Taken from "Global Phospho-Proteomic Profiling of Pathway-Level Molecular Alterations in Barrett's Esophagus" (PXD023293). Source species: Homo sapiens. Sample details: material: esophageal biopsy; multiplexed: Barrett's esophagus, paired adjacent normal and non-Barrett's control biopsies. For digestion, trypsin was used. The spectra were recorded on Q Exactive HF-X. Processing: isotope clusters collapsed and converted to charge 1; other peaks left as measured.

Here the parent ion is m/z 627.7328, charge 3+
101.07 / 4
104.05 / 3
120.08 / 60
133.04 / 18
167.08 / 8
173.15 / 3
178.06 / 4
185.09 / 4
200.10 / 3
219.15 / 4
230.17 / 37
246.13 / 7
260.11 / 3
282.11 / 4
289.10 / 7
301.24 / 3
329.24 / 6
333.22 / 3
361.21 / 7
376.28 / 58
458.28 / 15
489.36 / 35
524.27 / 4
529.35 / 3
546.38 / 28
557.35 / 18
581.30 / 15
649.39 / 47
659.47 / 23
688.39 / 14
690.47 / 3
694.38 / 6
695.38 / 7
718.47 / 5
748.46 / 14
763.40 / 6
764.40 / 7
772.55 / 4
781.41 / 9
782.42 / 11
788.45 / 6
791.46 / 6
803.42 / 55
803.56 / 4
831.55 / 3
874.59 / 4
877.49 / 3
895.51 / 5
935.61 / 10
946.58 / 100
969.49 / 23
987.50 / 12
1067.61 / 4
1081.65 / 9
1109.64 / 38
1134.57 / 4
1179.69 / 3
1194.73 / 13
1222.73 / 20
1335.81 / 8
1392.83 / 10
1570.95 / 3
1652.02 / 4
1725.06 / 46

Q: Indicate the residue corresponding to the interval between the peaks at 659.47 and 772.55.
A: Difference 113.08, in line with leucine or isoleucine (L/I) (residue mass 113.08).

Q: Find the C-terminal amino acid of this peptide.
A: It is lysine (K).

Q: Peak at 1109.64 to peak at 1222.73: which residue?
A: The gap equals 113.09 and corresponds to leucine or isoleucine (L/I), which has a residue mass of 113.08.

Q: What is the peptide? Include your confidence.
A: {"[TMT6plex]-MK[TMT6plex]LDYILGLK[TMT6plex]": "secure, 99%"}

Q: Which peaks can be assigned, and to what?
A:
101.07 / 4 unassigned
104.05 / 3 immonium M
120.08 / 60 unassigned
133.04 / 18 unassigned
167.08 / 8 unassigned
173.15 / 3 unassigned
178.06 / 4 unassigned
185.09 / 4 unassigned
200.10 / 3 unassigned
219.15 / 4 unassigned
230.17 / 37 cleaved tag
246.13 / 7 unassigned
260.11 / 3 unassigned
282.11 / 4 unassigned
289.10 / 7 unassigned
301.24 / 3 unassigned
329.24 / 6 unassigned
333.22 / 3 a1
361.21 / 7 b1
376.28 / 58 y1
458.28 / 15 unassigned
489.36 / 35 y2
524.27 / 4 unassigned
529.35 / 3 y3-NH3
546.38 / 28 y3
557.35 / 18 unassigned
581.30 / 15 unassigned
649.39 / 47 unassigned
659.47 / 23 y4
688.39 / 14 unassigned
690.47 / 3 a2
694.38 / 6 unassigned
695.38 / 7 unassigned
718.47 / 5 b2
748.46 / 14 unassigned
763.40 / 6 unassigned
764.40 / 7 unassigned
772.55 / 4 y5
781.41 / 9 unassigned
782.42 / 11 unassigned
788.45 / 6 unassigned
791.46 / 6 unassigned
803.42 / 55 unassigned
803.56 / 4 a3
831.55 / 3 b3
874.59 / 4 unassigned
877.49 / 3 unassigned
895.51 / 5 unassigned
935.61 / 10 y6
946.58 / 100 b4
969.49 / 23 unassigned
987.50 / 12 unassigned
1067.61 / 4 unassigned
1081.65 / 9 a5
1109.64 / 38 b5
1134.57 / 4 unassigned
1179.69 / 3 unassigned
1194.73 / 13 a6
1222.73 / 20 b6
1335.81 / 8 b7
1392.83 / 10 b8
1570.95 / 3 unassigned
1652.02 / 4 unassigned
1725.06 / 46 unassigned

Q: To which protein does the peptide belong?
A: Small ribosomal subunit protein uS4 (RPS9, P46781), residues 92 to 101.

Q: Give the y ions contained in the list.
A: y1, y2, y3, y4, y5 and y6.